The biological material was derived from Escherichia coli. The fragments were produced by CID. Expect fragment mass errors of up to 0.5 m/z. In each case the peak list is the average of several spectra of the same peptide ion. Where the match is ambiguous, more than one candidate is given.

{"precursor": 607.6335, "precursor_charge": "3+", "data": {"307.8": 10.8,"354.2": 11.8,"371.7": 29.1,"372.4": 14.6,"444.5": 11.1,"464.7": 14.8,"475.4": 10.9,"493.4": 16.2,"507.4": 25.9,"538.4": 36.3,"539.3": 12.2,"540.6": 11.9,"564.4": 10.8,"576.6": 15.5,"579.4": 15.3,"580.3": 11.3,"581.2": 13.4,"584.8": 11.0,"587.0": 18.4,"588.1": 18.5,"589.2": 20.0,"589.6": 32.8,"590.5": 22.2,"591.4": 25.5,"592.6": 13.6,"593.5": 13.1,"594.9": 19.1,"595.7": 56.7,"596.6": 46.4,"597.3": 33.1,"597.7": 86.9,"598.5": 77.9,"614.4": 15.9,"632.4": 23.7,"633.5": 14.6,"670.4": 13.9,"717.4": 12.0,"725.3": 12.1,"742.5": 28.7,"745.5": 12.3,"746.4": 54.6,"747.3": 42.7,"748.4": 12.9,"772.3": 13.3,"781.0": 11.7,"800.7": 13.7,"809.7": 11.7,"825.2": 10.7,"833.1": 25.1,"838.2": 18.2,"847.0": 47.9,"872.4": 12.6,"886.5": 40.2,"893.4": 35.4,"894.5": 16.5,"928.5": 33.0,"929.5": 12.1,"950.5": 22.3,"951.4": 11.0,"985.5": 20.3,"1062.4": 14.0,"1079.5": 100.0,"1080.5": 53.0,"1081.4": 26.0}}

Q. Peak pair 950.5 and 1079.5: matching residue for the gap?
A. With a residue mass of 129.0, glutamate (E) matches the gap of 129.0.

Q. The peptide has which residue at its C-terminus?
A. K = lysine.

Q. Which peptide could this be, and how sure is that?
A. RWTGMNFGEKPQQGGK
ID confidence: secure, 99%

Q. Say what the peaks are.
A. {"1079.5": "b9", "595.7": "y11^2", "746.4": "b6", "1080.5": "b9 isotope", "538.4": "y10^2", "893.4": "b7", "928.5": "y9", "742.5": "y7", "833.1": "y15^2", "632.4": "b5", "950.5": "b8", "838.2": "b15^2", "894.5": "b7 isotope", "614.4": "y6", "464.7": "y9^2", "929.5": "y9 isotope", "781.0": "b13^2", "809.7": "b14^2", "951.4": "b8 isotope", "307.8": "y6^2 or b5-H2O^2"}

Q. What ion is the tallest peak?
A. Peak at m/z 1079.5, assigned b9: the first 9 residues (RWTGMNFGE), charge 1+.

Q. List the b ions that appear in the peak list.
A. b5, b6, b7, b8, b9, b13, b14 and b15.